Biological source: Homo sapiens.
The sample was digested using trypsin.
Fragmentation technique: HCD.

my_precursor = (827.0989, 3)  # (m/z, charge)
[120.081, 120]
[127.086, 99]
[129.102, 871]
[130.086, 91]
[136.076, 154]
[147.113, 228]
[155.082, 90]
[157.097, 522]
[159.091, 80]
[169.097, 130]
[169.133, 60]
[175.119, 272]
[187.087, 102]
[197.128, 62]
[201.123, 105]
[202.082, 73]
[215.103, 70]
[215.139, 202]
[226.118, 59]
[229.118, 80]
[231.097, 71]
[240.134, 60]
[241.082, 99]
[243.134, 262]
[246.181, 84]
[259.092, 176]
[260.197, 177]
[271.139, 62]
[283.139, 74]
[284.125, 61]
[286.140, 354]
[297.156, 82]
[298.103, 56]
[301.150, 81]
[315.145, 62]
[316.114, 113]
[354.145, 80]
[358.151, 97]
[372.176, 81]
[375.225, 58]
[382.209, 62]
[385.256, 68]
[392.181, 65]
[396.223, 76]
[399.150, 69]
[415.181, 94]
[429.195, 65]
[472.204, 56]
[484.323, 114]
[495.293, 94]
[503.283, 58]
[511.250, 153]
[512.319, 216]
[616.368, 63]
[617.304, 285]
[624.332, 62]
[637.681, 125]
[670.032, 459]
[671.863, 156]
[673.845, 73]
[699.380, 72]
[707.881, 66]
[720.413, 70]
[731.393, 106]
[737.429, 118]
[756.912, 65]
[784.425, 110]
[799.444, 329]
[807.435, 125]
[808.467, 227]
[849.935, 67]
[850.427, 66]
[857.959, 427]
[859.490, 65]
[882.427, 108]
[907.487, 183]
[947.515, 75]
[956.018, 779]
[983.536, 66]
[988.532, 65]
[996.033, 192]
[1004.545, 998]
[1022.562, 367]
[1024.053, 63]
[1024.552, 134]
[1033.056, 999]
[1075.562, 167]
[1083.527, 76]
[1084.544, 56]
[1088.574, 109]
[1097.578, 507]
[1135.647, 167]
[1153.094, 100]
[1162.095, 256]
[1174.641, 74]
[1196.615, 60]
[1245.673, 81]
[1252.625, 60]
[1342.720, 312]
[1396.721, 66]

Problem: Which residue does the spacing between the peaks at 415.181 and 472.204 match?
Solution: Taking the difference yields 57.023, in agreement with glycine (G), residue mass 57.021.

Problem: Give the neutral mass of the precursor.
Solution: 2478.275 Da, the result of (m/z minus 1.00728) times 3.

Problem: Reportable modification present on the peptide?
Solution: Affirmative: carbamylation on the N-terminus.

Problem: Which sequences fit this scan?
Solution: (carb)-LEEGPPVTTVLTREDGLKYYR
Chance of being right: 99%

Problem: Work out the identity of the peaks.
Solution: int. GP-CO (127.086) | a1+ (129.102) | Imm-Y (136.076) | int. GP (155.082) | b1+ (157.097) | int. PV-CO (169.133) | y1+ (175.119) | int. PV (197.128) | int. VT (201.123) | int. LT (215.139) | int. EE-CO (231.097) | int. EE-H2O (241.082) | int. EE (259.092) | int. EGP (284.125) | b2+ (286.140) | int. EEG-H2O (298.103) | int. EEG (316.114) | b3+ (415.181) | b4+ (472.204) | y12++ (756.912) | y6+ (799.444) | y13++ (807.435) | y14++ (857.959) | y15++ (907.487) | y16++ (956.018) | y17-NH3++ (996.033) | y17++ (1004.545) | y18-H2O++ (1024.053) | y18-NH3++ (1024.552) | y18++ (1033.056) | y19-H2O++ (1088.574) | y19++ (1097.578) | b20++ (1153.094) | y20++ (1162.095) | y11-NH3+ (1396.721)

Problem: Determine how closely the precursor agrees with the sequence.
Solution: Referenced to the computed m/z of 827.0991, the error is -0.2 ppm.